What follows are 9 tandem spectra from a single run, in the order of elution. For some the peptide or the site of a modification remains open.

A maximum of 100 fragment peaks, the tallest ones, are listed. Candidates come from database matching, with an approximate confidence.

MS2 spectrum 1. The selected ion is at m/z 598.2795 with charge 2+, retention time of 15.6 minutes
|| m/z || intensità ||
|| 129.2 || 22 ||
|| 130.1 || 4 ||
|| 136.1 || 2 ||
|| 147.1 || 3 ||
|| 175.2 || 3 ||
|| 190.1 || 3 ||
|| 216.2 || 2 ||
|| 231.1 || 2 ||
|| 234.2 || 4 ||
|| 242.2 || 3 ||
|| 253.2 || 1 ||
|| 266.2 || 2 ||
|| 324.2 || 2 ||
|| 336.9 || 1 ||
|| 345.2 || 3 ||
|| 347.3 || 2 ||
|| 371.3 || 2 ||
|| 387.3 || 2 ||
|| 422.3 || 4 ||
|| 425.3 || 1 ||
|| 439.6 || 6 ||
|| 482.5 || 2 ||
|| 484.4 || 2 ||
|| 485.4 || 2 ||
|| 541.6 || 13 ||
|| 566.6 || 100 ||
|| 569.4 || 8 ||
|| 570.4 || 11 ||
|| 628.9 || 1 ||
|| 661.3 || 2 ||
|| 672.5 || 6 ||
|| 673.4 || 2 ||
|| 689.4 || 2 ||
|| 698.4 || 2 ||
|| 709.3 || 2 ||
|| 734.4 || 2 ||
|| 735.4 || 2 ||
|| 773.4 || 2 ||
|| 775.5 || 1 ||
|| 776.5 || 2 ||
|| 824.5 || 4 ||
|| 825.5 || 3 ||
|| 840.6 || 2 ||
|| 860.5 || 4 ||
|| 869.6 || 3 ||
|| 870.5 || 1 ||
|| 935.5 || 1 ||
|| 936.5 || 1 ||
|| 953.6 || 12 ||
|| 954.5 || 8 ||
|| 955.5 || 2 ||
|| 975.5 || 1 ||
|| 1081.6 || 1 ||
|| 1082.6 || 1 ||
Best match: no reliable match

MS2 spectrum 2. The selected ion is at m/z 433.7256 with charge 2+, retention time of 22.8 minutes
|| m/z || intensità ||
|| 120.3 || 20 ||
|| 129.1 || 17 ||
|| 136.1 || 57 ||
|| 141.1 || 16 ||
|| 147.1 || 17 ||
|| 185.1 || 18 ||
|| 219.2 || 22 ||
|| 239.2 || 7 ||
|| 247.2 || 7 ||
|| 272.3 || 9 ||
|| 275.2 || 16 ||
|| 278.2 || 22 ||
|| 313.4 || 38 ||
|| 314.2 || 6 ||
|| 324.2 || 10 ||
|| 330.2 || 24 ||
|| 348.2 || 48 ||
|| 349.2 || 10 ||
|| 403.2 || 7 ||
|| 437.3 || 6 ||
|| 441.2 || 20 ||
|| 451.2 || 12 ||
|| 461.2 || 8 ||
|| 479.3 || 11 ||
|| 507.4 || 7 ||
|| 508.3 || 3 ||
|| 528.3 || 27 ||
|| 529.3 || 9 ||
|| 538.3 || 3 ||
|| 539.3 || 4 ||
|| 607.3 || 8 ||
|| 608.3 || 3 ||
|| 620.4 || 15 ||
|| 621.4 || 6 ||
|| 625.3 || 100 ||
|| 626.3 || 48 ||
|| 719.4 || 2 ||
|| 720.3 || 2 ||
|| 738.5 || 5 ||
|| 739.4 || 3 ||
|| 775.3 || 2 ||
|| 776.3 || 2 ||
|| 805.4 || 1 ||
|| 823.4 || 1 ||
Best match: GAIPSYMK
ID confidence: good, 95%
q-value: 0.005
Protein: Serine/threonine-protein kinase 38 (Stk38, Q91VJ4)
Interpreted peaks: 625.3 -> y5; 136.1 -> imm Y; 626.3 -> y5 M+1; 313.4 -> y5^2; 528.3 -> y4; 278.2 -> y2; 441.2 -> y3; 129.1 -> b2; 147.1 -> y1; 529.3 -> y4 M+1; 607.3 -> y5-18; 738.5 -> y6

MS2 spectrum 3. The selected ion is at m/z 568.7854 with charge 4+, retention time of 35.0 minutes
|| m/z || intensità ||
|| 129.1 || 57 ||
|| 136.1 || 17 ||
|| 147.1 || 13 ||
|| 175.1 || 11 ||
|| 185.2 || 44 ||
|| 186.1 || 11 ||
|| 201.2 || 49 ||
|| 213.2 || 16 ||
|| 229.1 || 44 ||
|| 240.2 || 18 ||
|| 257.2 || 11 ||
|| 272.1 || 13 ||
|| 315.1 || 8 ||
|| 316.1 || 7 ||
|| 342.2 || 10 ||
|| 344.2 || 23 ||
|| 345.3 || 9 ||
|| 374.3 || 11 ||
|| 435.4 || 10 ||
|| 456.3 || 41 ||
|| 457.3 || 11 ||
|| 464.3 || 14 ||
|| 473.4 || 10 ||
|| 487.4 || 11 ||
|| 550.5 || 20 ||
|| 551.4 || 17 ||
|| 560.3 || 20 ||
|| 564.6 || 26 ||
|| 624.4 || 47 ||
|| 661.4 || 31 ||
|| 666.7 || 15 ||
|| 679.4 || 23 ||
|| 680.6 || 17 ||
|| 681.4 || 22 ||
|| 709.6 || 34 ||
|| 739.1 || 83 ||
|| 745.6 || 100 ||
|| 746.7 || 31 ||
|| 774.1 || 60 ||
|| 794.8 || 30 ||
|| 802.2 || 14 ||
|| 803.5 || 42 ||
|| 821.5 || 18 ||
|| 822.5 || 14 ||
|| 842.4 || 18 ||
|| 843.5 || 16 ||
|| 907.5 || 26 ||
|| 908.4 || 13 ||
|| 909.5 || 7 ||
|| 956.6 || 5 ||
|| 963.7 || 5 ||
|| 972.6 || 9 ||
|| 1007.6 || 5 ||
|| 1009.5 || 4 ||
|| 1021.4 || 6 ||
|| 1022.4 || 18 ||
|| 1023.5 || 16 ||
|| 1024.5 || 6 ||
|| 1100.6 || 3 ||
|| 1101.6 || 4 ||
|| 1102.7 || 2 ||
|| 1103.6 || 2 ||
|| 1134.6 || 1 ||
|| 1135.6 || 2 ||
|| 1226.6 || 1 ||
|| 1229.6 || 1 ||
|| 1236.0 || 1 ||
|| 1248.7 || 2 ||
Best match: QQQQNVEDAMKEMQKPLAR
ID confidence: firm, 98%
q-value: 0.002
Protein: BUD13 homolog (Bud13, Q8R149)
Interpreted peaks: 774.1 -> y13^2; 129.1 -> b2^2; 229.1 -> a2; 456.3 -> y4; 709.6 -> y12^2; 564.6 -> parent-18^4; 240.2 -> b2-17; 257.2 -> b2; 457.3 -> y4 M+1; 175.1 -> y1; 473.4 -> y12^3; 342.2 -> y3-17; 972.6 -> y8; 1100.6 -> y9

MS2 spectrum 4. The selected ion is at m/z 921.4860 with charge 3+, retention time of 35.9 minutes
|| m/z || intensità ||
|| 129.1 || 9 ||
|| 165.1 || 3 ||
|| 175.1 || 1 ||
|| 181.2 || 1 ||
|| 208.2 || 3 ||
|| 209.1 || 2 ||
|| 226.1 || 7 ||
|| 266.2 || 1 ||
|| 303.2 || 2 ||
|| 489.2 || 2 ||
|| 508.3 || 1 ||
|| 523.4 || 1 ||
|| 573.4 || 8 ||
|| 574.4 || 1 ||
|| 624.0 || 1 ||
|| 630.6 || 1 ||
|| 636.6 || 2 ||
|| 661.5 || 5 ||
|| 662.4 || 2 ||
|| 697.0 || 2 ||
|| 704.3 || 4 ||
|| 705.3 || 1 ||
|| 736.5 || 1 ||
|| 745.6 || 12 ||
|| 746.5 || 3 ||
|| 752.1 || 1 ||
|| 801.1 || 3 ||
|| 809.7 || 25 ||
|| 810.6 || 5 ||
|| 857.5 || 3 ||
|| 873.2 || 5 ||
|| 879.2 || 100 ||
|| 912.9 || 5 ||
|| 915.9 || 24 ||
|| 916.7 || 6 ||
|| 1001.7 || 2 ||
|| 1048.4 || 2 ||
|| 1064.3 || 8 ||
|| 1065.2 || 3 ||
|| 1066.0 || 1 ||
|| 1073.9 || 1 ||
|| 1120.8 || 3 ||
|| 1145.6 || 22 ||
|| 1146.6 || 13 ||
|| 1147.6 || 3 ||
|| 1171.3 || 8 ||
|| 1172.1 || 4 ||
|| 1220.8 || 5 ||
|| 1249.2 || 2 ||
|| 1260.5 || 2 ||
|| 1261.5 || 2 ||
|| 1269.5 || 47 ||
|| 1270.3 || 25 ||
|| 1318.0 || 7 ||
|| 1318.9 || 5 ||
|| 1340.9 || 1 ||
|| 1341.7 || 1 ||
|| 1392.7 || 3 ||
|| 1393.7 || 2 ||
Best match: unassigned

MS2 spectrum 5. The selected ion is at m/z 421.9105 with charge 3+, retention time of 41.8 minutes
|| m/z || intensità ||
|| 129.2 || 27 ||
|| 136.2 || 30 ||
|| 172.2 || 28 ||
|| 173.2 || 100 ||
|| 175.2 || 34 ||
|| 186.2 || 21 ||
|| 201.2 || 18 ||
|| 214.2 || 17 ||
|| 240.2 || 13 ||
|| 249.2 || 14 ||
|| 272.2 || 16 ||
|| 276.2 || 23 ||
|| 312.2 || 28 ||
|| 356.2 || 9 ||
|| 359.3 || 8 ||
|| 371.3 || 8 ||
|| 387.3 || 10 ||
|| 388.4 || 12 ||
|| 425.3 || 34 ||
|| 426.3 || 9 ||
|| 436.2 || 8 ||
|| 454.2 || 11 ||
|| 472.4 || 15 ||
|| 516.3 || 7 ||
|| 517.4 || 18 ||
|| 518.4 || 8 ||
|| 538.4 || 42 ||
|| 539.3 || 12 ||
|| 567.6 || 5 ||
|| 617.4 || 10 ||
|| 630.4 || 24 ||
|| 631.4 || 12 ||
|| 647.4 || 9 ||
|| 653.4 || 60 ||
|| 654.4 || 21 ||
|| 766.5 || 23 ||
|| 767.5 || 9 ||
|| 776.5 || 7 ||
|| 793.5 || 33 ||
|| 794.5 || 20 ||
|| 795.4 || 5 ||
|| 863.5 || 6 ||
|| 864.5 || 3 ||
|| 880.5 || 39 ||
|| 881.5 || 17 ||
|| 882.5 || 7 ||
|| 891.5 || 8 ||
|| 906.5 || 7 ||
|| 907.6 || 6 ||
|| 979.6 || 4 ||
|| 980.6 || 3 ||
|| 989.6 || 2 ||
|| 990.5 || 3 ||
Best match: LGNVNIDIIHR
ID confidence: good, 90%
Interpreted peaks: 653.4 -> y5; 538.4 -> y4; 880.5 -> y7; 425.3 -> y3; 175.2 -> y1; 312.2 -> y2; 766.5 -> y6; 654.4 -> y5 M+1; 881.5 -> y7 M+1; 539.3 -> y4 M+1; 767.5 -> y6 M+1; 426.3 -> y3 M+1; 863.5 -> y7-17; 979.6 -> y8; 864.5 -> y7-17 M+1; 980.6 -> y8 M+1

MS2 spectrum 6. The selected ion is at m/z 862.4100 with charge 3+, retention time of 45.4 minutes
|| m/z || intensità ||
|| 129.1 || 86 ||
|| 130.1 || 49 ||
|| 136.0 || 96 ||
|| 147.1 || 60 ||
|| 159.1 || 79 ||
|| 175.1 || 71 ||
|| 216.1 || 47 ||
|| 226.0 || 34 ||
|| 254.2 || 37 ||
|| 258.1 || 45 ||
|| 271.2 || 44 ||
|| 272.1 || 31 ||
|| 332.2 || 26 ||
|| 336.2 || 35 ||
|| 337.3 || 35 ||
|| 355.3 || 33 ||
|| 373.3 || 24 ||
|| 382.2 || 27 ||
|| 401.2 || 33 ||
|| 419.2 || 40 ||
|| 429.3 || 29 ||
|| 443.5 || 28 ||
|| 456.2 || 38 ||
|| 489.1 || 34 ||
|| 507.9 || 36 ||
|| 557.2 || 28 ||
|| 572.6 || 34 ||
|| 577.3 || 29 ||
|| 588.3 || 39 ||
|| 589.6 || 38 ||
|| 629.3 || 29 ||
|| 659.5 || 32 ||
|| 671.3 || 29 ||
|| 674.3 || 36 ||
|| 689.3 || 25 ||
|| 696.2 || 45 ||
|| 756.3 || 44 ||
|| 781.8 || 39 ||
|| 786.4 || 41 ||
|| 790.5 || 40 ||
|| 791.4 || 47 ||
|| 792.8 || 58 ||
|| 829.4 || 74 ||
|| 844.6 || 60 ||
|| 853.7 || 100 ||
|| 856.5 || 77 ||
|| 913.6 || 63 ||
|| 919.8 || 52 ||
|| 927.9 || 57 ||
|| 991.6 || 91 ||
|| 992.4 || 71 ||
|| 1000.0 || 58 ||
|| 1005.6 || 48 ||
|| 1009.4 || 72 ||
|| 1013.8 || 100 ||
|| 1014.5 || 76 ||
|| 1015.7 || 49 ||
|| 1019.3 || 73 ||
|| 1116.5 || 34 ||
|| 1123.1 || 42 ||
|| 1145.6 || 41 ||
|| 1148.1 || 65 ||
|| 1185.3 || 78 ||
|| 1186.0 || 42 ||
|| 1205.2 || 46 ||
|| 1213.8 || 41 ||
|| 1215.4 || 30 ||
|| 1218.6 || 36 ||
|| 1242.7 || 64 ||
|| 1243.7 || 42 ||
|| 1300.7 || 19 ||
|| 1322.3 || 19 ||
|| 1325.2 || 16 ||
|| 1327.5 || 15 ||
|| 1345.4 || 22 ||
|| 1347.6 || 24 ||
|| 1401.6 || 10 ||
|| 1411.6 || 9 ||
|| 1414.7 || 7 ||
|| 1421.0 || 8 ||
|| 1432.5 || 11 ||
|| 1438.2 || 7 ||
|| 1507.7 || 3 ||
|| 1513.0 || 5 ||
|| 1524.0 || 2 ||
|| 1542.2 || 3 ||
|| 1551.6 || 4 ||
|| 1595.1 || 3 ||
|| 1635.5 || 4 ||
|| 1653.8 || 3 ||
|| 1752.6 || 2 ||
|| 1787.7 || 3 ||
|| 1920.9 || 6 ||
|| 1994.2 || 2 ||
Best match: none found

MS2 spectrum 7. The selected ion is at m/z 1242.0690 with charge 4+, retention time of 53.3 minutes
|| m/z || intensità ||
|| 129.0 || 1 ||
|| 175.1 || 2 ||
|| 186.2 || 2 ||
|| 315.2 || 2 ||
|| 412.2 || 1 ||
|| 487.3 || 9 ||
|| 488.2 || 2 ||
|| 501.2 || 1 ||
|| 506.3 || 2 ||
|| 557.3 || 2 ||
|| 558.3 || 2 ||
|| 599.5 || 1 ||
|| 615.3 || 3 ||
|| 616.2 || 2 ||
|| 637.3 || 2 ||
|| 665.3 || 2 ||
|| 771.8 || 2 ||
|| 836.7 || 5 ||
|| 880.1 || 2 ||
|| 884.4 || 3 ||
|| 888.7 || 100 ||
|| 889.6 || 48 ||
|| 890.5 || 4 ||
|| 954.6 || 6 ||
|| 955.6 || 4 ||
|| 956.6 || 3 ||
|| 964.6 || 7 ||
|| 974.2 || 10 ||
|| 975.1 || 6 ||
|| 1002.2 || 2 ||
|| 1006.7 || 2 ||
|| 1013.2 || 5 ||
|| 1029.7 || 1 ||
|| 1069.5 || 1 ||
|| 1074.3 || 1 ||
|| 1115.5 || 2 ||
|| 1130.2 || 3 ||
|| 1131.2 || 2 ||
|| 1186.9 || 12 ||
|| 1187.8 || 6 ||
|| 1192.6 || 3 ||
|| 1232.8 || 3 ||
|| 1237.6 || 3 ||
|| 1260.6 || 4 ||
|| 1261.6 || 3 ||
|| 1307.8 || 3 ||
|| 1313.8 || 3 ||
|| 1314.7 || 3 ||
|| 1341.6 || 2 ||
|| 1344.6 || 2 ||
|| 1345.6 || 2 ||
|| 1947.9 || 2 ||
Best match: unknown

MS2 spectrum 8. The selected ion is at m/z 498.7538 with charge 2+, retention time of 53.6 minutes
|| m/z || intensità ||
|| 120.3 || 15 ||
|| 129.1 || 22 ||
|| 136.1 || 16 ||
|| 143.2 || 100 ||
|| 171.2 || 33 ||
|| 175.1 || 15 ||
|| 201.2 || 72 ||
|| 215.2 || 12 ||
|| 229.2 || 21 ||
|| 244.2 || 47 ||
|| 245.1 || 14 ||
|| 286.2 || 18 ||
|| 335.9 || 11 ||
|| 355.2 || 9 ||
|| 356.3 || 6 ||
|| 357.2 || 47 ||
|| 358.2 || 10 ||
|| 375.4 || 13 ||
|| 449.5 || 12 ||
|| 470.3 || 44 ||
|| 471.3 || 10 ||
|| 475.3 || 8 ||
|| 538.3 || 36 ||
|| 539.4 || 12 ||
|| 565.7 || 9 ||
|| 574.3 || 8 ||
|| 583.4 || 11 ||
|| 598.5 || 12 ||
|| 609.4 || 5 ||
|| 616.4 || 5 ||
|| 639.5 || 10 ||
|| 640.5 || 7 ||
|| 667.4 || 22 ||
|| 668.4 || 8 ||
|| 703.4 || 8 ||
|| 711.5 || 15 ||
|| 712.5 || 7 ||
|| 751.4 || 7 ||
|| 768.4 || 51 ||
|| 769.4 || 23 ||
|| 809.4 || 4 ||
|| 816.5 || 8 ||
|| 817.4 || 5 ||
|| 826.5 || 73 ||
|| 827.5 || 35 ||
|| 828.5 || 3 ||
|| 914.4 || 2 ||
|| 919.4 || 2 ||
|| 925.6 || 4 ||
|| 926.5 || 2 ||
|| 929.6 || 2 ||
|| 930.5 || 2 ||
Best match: DLTEYLSR
ID confidence: good, 90%
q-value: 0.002
Protein: Heterogeneous nuclear ribonucleoprotein D-like (Hnrnpdl, Q9Z130)
Interpreted peaks: 201.2 -> a2; 768.4 -> y6; 244.2 -> y2-18; 357.2 -> y3-18; 538.3 -> y4; 769.4 -> y6 M+1; 667.4 -> y5; 229.2 -> b2; 136.1 -> imm Y; 175.1 -> y1; 375.4 -> y3; 539.4 -> y4 M+1; 668.4 -> y5 M+1; 751.4 -> y6-17

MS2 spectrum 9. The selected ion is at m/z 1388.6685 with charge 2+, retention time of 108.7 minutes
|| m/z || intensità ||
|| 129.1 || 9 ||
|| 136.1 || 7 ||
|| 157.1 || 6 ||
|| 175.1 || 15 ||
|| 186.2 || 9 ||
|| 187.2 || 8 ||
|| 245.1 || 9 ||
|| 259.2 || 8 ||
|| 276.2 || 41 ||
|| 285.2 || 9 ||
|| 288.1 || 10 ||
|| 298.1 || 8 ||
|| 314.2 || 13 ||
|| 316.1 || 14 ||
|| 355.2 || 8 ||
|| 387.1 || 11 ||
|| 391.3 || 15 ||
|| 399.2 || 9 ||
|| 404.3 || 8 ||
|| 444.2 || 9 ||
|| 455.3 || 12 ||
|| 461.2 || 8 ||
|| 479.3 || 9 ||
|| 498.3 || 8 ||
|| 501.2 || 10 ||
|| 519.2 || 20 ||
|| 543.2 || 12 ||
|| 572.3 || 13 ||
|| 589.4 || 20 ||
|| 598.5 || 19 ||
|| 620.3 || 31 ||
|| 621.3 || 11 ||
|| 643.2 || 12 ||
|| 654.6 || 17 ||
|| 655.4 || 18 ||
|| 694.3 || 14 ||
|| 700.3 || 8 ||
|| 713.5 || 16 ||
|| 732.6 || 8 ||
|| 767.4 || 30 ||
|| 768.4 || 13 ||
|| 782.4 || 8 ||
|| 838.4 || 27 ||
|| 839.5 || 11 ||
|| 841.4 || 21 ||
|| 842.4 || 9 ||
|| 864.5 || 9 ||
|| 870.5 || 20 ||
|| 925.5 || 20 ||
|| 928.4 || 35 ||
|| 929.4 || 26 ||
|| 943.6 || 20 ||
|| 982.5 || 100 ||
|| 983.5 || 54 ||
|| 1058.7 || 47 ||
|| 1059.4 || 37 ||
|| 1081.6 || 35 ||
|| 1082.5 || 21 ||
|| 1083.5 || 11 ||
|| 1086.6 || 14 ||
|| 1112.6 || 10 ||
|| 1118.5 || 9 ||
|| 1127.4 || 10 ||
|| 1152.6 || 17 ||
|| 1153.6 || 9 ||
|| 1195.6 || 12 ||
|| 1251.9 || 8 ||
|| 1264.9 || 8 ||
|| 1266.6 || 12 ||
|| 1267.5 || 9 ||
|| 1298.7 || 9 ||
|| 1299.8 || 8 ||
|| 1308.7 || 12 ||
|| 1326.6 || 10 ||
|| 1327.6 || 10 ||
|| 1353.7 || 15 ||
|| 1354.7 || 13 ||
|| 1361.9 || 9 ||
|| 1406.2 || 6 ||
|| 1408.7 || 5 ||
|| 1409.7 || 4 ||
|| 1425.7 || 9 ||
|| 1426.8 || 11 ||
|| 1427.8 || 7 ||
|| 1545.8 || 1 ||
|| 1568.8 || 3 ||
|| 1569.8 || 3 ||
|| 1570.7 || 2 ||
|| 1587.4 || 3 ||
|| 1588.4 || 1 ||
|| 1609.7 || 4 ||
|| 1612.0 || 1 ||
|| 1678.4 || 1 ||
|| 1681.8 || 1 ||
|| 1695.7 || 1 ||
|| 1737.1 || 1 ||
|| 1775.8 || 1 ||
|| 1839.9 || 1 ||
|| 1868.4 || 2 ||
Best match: none found

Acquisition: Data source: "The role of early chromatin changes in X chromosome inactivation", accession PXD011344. Sample from Mus musculus. The study examines the order of chromatin and transcription changes during X chromosome loss of activity, induced by doxycycline-driven Xist expression in female mouse embryonic stem cells. To find HDAC3 interaction partners, anti-FLAG immunoprecipitations from endogenously 3xFLAG-tagged HDAC3 cells were compared with untagged parental cells by label-free mass spectrometry, in five replicates each. Conditions of this sample: strain: TX1072 female embryonic stem cell line or derived clone; material: embryonic stem cell nuclear extract; extract: anti-FLAG immunoprecipitation, on-bead digest. Protease: trypsin. Peptides were fragmented with HCD and the spectra were recorded on Orbitrap Fusion. Low-resolution MS/MS; allow 0.5 m/z on fragment masses.